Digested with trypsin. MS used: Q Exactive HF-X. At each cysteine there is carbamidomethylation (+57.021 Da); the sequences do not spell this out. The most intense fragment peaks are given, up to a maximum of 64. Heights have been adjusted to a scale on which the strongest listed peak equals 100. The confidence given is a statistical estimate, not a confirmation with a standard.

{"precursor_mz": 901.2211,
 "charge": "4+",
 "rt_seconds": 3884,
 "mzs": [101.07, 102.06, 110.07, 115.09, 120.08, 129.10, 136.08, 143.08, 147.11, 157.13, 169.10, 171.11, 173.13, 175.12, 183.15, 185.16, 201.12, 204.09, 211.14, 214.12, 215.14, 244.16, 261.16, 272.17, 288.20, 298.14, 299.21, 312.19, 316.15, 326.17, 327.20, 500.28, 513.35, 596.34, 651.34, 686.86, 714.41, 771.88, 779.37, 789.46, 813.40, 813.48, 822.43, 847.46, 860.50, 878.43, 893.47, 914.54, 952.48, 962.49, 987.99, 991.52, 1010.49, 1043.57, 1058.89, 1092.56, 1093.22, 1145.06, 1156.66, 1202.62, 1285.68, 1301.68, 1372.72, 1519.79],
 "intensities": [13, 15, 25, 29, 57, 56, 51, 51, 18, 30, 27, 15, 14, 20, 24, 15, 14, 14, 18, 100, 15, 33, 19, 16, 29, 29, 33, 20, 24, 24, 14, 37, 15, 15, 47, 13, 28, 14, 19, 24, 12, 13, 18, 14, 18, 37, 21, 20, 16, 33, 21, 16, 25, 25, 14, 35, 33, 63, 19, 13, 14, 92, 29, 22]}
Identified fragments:
y1 +R 175.12
y2 +P 272.17
y4 +KL 513.35
y6 +FE 789.46
y7 +A 860.50
y11 1301.68
y11++ 651.34
y12 +A 1372.72
y12++ 686.86
y13 +F 1519.79
y26+++ 991.52
y28+++ +SD 1058.89
y29+++ +T 1092.56
b2 +AA 143.08
b3 +A 214.12
b4 +I 327.20
a2 115.09
a4 299.21
int(SDI-H2O) 298.14
int(SDI) 316.15
immonium E 102.06
immonium H 110.07
immonium F 120.08
Possible peptides:
1. AAAITSDILETLGRDGHFTLFAPTNEAFEKLPR, 0.90
Calculated mass: 3600.8576 Da; Matched intensity: 43%; Cleavages seen: 13 of 32; Order not fixed by the main ion series: S6-D7, I8-L20, P23-E26, F28-E29, K30-L31